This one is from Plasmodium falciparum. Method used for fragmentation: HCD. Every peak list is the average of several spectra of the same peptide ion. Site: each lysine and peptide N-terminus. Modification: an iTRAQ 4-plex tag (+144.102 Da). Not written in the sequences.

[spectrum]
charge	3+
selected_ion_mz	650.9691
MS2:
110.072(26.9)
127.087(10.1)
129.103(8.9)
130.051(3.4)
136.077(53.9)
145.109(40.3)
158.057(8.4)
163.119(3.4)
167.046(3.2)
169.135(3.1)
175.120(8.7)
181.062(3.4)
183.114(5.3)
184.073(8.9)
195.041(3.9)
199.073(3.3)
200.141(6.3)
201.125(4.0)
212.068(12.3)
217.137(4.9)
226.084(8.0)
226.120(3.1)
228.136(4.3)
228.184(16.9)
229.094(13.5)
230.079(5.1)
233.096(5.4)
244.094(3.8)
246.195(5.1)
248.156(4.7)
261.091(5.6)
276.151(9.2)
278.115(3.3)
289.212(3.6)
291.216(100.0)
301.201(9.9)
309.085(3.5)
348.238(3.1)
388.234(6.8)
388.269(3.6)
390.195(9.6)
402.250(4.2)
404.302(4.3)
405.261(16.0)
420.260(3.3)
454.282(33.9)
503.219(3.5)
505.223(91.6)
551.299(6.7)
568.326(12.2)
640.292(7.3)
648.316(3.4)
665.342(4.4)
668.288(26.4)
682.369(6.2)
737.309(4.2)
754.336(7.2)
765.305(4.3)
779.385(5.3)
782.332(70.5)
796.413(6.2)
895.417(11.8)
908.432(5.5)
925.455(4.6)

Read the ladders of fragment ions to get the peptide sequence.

Precursor (3+) at m/z 650.9691: neutral mass 1949.885 Da.

y series, read from the C-terminus, beginning at water plus a proton (19.018):
y1 291.216: +272.198 = K(+144.10)
y2 454.282: +163.066 = Y
y3 568.326: +114.044 = N
y4 682.369: +114.043 = N
y5 796.413: +114.044 = N
y6 925.455: +129.042 = E
From the last y ion up to MH+: 1025.44 = an open gap

b-ion series, N-terminus onward, starting at 1.007 (a proton):
b1 276.151: +275.144 = M with the terminal +144.10
b2 390.195: +114.044 = N
b3 505.223: +115.028 = D
b4 668.288: +163.065 = Y
b5 782.332: +114.044 = N
b6 895.417: +113.085 = L/I

b 895.417 plus y 925.455 differs from the neutral mass plus two protons by 131.03 = M

The matched sequence, MNDYNIMENNNYK, has a theoretical mass of 1949.886 Da. Caveat: nothing in these steps tells L from I.

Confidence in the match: very strong, 99%
Identified fragments:
136.077 imm(Y)
145.109 intact tag
200.141 int. NI-CO
226.084 int. EN-H2O
228.136 int. NI
229.094 int. NN
230.079 int. ND
233.096 int. ME-CO
244.094 int. EN
248.156 a1
261.091 int. ME
276.151 b1
278.115 int. YN
291.216 y1
390.195 b2
454.282 y2
505.223 b3
551.299 y3-NH3
568.326 y3
640.292 a4
665.342 y4-NH3
668.288 b4
682.369 y4
754.336 a5
765.305 b5-NH3
779.385 y5-NH3
782.332 b5
796.413 y5
895.417 b6
908.432 y6-NH3
925.455 y6